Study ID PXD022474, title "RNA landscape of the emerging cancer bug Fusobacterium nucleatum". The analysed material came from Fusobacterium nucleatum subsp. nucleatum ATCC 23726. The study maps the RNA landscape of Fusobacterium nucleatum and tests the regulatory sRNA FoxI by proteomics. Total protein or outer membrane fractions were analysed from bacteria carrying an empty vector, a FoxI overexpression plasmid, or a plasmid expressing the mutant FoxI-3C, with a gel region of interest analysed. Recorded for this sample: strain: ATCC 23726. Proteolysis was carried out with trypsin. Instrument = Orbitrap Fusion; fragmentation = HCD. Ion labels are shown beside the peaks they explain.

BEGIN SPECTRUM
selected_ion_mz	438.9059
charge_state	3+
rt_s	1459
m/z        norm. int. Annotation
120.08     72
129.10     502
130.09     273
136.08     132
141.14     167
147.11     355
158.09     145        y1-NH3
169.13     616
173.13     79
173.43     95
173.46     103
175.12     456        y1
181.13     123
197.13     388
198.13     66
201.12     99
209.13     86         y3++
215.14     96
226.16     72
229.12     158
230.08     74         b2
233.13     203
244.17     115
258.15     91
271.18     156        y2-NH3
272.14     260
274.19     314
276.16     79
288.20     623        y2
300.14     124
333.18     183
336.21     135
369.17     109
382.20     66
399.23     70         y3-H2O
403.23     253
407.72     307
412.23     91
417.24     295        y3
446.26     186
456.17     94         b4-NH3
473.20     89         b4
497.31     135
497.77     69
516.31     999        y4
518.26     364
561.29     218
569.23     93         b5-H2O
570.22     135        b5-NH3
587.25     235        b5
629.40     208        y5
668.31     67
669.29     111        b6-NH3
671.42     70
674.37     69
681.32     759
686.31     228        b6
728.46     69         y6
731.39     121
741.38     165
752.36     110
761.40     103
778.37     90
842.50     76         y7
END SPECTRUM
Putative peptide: NDDKNVIVEIR
Posterior probability: 99%
Calculated mass: 1313.6939 Da
Bonds covered: 8 of 10
Organism: Fusobacterium nucleatum
Measured neutral mass: 1313.696 Da